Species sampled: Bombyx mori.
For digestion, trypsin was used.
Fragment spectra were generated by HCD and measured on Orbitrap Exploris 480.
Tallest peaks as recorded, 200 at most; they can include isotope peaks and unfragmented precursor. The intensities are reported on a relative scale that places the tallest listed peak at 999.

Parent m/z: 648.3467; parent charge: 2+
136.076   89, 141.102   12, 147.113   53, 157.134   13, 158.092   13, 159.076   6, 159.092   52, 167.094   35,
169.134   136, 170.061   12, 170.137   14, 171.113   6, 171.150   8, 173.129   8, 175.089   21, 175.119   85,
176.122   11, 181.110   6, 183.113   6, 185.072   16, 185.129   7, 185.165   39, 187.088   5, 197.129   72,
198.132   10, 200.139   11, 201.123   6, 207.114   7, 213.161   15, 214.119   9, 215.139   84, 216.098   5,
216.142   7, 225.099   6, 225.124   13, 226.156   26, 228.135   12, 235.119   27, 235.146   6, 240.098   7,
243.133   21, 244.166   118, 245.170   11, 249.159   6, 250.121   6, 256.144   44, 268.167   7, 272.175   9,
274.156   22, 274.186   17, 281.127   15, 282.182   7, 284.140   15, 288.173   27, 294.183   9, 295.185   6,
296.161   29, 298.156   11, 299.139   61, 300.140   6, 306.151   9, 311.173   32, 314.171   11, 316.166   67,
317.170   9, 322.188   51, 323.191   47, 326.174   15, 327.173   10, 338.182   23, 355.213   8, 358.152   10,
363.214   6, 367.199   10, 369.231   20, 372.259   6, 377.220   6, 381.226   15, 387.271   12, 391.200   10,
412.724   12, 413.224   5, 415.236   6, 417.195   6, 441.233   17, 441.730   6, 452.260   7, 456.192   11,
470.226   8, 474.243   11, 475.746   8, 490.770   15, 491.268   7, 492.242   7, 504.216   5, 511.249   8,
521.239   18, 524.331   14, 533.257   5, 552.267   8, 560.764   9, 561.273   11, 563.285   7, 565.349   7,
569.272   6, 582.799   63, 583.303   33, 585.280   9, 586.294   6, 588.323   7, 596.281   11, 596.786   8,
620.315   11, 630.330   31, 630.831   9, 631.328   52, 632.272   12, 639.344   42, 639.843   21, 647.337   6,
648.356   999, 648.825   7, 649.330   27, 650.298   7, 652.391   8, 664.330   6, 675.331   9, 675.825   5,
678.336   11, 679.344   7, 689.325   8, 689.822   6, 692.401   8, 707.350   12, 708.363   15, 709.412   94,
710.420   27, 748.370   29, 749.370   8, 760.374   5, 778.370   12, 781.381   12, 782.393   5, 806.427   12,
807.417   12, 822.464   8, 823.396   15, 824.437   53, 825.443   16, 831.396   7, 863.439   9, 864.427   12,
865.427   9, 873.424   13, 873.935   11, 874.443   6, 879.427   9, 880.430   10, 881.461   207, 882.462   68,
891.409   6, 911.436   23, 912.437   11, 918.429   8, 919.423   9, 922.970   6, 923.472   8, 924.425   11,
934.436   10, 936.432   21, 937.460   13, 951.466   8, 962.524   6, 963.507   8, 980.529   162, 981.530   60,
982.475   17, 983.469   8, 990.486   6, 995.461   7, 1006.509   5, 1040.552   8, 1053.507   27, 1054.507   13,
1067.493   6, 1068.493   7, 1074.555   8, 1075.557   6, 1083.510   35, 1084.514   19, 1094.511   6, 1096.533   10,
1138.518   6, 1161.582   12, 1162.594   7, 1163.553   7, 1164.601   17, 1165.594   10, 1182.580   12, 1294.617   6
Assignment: LW(ox)VGNGEHIVR (prob. 0.75)
Measured neutral mass: 1294.679 Da
Annotated peaks:
y1 175.119
y2 274.186
y3 387.271
y4 524.331
y7 824.437
y7^2 412.724
y8 881.461
y8^2 441.233
y9 980.529
y9^2 490.770
b2 316.166
b3 415.236
b5 586.294
y1-17 158.092
y7-18 806.427
y7-17 807.417
y8-17 864.427
y9-18 962.524
y9-17 963.507
y10-18 1164.601
y10-18^2 582.799
b2-18 298.156
b5-17 569.272
b8-18 891.409
a2 288.173
parent-18^2 639.344
immonium W 159.092
y1 M+1 176.122
b2 M+1 317.170
y7^2 M+1 413.224
y8^2 M+1 441.730
y9^2 M+1 491.268
y10-18^2 M+1 583.303
parent-18^2 M+1 639.843
y7 M+1 825.443
y8-17 M+1 865.427
y8 M+1 882.462
y9 M+1 981.530
y10-18 M+1 1165.594